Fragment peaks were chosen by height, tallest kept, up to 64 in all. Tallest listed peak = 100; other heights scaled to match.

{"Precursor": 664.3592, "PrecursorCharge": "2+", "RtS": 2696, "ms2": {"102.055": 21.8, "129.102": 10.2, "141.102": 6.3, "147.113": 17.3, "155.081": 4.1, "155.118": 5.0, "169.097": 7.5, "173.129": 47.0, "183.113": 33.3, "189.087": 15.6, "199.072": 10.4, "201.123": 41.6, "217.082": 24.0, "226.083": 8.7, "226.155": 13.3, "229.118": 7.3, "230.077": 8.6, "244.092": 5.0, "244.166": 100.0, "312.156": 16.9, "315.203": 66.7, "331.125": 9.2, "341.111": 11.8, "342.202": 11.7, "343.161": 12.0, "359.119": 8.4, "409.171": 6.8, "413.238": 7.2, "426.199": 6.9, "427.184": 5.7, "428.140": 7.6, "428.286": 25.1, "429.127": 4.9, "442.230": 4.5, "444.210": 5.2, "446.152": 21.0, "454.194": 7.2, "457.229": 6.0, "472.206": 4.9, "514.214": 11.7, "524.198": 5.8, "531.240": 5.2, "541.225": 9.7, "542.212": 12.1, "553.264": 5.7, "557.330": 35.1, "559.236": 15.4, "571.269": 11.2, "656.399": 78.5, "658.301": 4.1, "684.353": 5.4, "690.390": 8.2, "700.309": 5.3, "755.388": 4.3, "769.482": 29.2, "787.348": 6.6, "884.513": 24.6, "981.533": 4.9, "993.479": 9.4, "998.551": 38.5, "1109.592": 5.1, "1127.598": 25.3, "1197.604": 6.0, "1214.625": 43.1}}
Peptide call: ISENDIVEIAPK
ID confidence: 99%
Competing matches: -
Mods: none | Formula: C58H98N14O21 | Monoisotopic mass: 1326.7031 Da | Precursor mass error: +0.6 ppm | Bond coverage: 11 of 11 | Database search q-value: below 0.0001 | Species: Frankia alni | Observed mass: 1326.704 Da | Order not fixed by the main ion series: none
Fragment matches: Imm-E 102.06 | y1-H2O+ 129.10 | AP-CO internal 141.10 | y1+ 147.11 | AP internal 169.10 | a2+ 173.13 | b2-H2O+ 183.11 | SE-CO internal 189.09 | SE-H2O internal 199.07 | b2+ 201.12 | SE internal 217.08 | EN-H2O internal 226.08 | y2-H2O+ 226.16 | DI internal 229.12 | ND internal 230.08 | EN internal 244.09 | y2+ 244.17 | b3-H2O+ 312.16 | y3+ 315.20 | SEN internal 331.13 | END-H2O internal 341.11 | IVE internal 342.20 | NDI internal 343.16 | END internal 359.12 | VEIA internal 413.24 | b4-H2O+ 426.20 | b4-NH3+ 427.18 | y4+ 428.29 | NDIV internal 442.23 | b4+ 444.21 | SEND internal 446.15 | DIVE internal 457.23 | ENDI internal 472.21 | a5+ 531.24 | b5-H2O+ 541.23 | b5-NH3+ 542.21 | y5+ 557.33 | b5+ 559.24 | y6+ 656.40 | y7+ 769.48 | y8+ 884.51 | y9-NH3+ 981.53 | y9+ 998.55 | y10-H2O+ 1109.59 | y10+ 1127.60 | y11-NH3+ 1197.60 | y11+ 1214.63

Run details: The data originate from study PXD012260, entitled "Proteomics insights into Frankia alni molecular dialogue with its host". Origin (species): Frankia alni ACN14a. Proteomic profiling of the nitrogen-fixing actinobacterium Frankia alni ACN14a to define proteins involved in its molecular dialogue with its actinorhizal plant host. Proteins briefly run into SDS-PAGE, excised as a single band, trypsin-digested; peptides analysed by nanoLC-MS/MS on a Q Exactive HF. Sample conditions: strain: ACN14a. The peptides result from digestion with trypsin.